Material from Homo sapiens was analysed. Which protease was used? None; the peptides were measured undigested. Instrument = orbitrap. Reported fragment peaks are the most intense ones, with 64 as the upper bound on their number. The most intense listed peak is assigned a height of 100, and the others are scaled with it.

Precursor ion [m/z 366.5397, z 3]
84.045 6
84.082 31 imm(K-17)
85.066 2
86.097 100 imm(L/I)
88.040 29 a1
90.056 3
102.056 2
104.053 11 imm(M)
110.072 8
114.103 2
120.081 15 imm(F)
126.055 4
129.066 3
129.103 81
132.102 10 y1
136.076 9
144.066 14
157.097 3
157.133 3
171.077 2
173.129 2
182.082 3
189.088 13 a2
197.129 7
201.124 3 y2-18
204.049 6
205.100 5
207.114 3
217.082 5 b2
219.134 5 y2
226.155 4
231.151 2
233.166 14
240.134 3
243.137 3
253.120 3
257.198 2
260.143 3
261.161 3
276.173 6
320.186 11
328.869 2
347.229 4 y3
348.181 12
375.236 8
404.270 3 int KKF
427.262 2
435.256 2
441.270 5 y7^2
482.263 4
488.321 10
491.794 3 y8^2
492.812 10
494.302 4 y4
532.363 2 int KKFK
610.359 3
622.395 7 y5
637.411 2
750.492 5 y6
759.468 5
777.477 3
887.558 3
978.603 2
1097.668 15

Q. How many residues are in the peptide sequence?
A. 9 amino acid residues.

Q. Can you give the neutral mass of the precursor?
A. (m/z − 1.00728) × 3 = 1096.597 Da.

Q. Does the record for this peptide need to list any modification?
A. The answer is no.

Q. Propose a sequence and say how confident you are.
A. DTMKKFKSL (99%)

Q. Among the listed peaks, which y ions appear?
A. y1, y2, y3, y4, y5, y6, y7 and y8.

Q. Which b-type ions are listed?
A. b2.

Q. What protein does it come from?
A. Mediator of RNA polymerase II transcription subunit 10 (MED10, Q9BTT4), residues 100 to 108.

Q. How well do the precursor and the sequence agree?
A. Since the calculated m/z is 366.5390, the error works out to +2.0 ppm.